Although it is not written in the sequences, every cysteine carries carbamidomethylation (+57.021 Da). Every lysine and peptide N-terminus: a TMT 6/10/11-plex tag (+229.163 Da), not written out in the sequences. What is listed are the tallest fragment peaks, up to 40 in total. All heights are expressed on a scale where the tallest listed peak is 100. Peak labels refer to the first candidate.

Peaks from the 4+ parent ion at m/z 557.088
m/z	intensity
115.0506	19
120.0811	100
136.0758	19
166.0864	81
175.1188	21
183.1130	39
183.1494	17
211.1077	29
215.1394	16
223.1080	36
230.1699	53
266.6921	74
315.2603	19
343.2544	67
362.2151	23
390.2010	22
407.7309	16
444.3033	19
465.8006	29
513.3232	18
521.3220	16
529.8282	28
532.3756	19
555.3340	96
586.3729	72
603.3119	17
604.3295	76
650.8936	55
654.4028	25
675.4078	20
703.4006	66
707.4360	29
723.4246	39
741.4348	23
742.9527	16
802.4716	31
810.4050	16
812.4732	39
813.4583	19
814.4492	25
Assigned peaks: 555.33: b3, 266.69: y2^2+, 586.37: y8^2+, 343.25: b1, 650.89: y9^2+, 230.17: tag ion, 723.42: b5-H2O, 812.47: b6, 465.80: y6^2+, 707.44: y10^2+, 529.83: y7^2+, 654.40: b4, 741.43: b5, 175.12: y1, 315.26: a1, 532.38: y2, 742.95: y11^2+, 521.32: y7-NH3^2+
Leading candidate: LPDVSALELQGLIDKR [0.99]
Mods: only the fixed ones | Intensity explained: 50% | Bond coverage: 11 of 15 | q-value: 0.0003 | From protein: Vitamin D-binding protein (GC, A0ABI7XRM3) | Taxon: Felis catus | Order not shown by the fragments: P2-D3, G11-D14

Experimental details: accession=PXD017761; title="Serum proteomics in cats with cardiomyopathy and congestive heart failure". Taxon: Felis catus. Experimental condition: material: serum. Cleavage enzyme: trypsin. Acquisition instrument: Q Exactive.